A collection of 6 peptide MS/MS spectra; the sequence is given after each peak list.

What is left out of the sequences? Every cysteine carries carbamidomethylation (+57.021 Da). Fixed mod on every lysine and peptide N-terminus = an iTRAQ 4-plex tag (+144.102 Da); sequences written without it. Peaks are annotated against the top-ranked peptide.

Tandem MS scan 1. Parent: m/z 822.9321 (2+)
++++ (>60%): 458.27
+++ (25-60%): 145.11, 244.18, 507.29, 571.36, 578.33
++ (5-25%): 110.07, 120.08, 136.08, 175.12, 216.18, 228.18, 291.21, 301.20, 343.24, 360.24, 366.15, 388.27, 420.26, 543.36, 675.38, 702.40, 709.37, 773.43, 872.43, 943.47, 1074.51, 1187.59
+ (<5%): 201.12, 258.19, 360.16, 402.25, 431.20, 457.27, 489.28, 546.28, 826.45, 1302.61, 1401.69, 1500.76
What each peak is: 420.26 is y(2) +KE, 507.29 is y(3) +S, 578.33 is y(4) +A, 709.37 is y(5) +M, 872.43 is y(6) +Y, 943.47 is y(7) +A, 1074.51 is y(8) +M, 1187.59 is y(9) +L, 1302.61 is y(10) +D, 1401.69 is y(11) +V, 244.18 is b(1) +V, 343.24 is b(2) +V, 458.27 is b(3) +D, 571.36 is b(4) +L, 702.40 is b(5) +M, 773.43 is b(6) +A, 402.25 is y(2)-H2O, 489.28 is y(3)-H2O, 216.18 is a(1), 543.36 is a(4), 360.16 is internal DLM, 360.24 is internal SK, 366.15 is internal MAY, 431.20 is internal DLMA, 136.08 is imm. Y, 145.11 is tag ion
Match: VVDLMAYMASKE (prob. 0.99)
PTMs: only the fixed ones
Observed mass: 1643.850 Da

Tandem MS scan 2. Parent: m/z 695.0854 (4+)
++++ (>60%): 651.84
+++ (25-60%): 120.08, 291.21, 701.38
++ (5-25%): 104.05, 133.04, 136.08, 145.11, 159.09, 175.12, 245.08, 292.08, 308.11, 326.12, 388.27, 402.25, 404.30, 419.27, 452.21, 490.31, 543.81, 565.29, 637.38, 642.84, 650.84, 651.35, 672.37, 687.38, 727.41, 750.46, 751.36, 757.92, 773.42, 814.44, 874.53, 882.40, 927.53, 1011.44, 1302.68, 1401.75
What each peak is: 291.21 is y(1) +K, 419.27 is y(2) +Q, 490.31 is y(3) +A, 637.38 is y(4) +F, 750.46 is y(5) +I, 452.21 is b(2) +FC, 565.29 is b(3) +L, 751.36 is b(5) +EG, 882.40 is b(6) +M, 1011.44 is b(7) +E, 402.25 is y(2)-NH3, 104.05 is imm. M, 120.08 is imm. F, 133.04 is imm. C(cam), 145.11 is tag ion
Match: FCLEGMEESGSEGLDELIFAQK (prob. 0.90)
PTMs: only the fixed ones
Observed mass: 2776.312 Da

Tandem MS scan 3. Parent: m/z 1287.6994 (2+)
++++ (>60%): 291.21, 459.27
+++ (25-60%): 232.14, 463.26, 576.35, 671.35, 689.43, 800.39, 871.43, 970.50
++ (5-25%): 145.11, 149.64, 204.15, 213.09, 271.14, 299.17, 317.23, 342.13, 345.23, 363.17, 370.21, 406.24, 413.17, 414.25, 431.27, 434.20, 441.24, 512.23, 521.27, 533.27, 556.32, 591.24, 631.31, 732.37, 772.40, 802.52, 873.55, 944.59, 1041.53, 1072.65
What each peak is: 291.21 is y(1) +K, 406.24 is y(2) +D, 463.26 is y(3) +G, 576.35 is y(4) +I, 689.43 is y(5) +L, 802.52 is y(6) +I, 873.55 is y(7) +A, 944.59 is y(8) +A, 1072.65 is y(9) +Q, 232.14 is b(1) +S, 345.23 is b(2) +I, 459.27 is b(3) +N, 556.32 is b(4) +P, 671.35 is b(5) +D, 800.39 is b(6) +E, 871.43 is b(7) +A, 970.50 is b(8) +V, 1041.53 is b(9) +A, 204.15 is a(1), 317.23 is a(2), 431.27 is a(3), 772.40 is a(6), 213.09 is internal PD, 271.14 is internal QAA, 299.17 is internal AVQ, 342.13 is internal PDE, 363.17 is internal AYGA, 370.21 is internal AAVQ, 413.17 is internal PDEA, 512.23 is internal PDEAV, 145.11 is tag ion
Match: SINPDEAVAYGAAVQAAILIGDK (prob. 0.99)
PTMs: only the fixed ones
Observed mass: 2573.384 Da

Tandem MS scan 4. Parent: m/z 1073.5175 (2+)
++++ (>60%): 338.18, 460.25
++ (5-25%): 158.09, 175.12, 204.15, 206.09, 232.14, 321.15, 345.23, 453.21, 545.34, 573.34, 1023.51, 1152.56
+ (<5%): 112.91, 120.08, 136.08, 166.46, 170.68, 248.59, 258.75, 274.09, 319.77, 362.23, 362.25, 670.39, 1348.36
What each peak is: 175.12 is y(1) +R, 338.18 is y(2) +Y, 453.21 is y(3) +D, 1023.51 is y(8), 1152.56 is y(9) +E, 232.14 is b(1) +S, 345.23 is b(2) +L, 460.25 is b(3) +D, 573.34 is b(4) +L, 158.09 is y(1)-NH3, 321.15 is y(2)-NH3, 204.15 is a(1), 545.34 is a(4), 120.08 is imm. F, 136.08 is imm. Y
Match: SLDLFNCEITNLEDYR (prob. 0.99)
PTMs: only the fixed ones
Observed mass: 2145.020 Da

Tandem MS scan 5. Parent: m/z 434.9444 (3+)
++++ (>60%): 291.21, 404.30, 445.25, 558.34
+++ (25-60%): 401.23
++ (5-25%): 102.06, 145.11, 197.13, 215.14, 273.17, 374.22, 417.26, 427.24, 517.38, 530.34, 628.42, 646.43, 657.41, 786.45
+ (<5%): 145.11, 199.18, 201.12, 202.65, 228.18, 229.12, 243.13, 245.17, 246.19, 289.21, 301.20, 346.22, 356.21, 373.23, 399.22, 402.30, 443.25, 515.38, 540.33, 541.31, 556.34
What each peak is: 291.21 is y(1) +K, 404.30 is y(2) +L, 202.65 is y(2)²⁺, 517.38 is y(3) +L, 646.43 is y(4) +E, 273.17 is b(1) +Q, 374.22 is b(2) +T, 445.25 is b(3) +A, 558.34 is b(4) +L, 657.41 is b(5) +V, 786.45 is b(6) +E, 628.42 is y(4)-H2O, 356.21 is b(2)-H2O, 427.24 is b(3)-H2O, 540.33 is b(4)-H2O, 541.31 is b(4)-NH3, 245.17 is a(1), 346.22 is a(2), 417.26 is a(3), 530.34 is a(4), 201.12 is internal VE-CO, 215.14 is internal EL-CO, 229.12 is internal VE, 243.13 is internal EL, 102.06 is imm. E, 145.11 is tag ion
Match: QTALVELLK (prob. 0.99)
PTMs: only the fixed ones
Observed mass: 1301.811 Da

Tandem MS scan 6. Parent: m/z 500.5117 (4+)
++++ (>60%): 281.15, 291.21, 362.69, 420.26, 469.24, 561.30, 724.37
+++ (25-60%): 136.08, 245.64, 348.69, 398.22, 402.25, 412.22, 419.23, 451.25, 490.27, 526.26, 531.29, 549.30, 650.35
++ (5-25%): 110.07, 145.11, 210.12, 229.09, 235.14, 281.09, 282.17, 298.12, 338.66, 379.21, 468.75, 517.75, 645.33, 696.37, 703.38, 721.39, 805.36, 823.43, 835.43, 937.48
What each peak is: 291.21 is y(1) +K, 420.26 is y(2) +E, 549.30 is y(3) +E, 650.35 is y(4) +T, 721.39 is y(5) +A, 835.43 is y(6) +N, 282.17 is b(1) +H, 419.23 is b(2) +H, 210.12 is b(2)²⁺, 490.27 is b(3) +A, 245.64 is b(3)²⁺, 561.30 is b(4) +A, 281.15 is b(4)²⁺, 724.37 is b(5) +Y, 362.69 is b(5)²⁺, 823.43 is b(6) +V, 412.22 is b(6)²⁺, 937.48 is b(7) +N, 469.24 is b(7)²⁺, 526.26 is b(8)²⁺ +N, 402.25 is y(2)-H2O, 531.29 is y(3)-H2O, 703.38 is y(5)-H2O, 517.75 is b(8)-NH3²⁺, 696.37 is a(5), 229.09 is internal NN, 110.07 is imm. H, 136.08 is imm. Y, 145.11 is tag ion
Match: HHAAYVNNLNATEEK (prob. 0.99)
PTMs: only the fixed ones
Observed mass: 1998.018 Da

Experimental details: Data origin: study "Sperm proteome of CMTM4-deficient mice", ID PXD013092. Source organism: Mus musculus. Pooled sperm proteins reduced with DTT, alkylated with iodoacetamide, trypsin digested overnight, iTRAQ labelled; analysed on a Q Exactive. Conditions of this sample: material: sperm; itraq mix: Cmtm4 knockout and wild type. The digestion used trypsin. Data were collected on Q Exactive.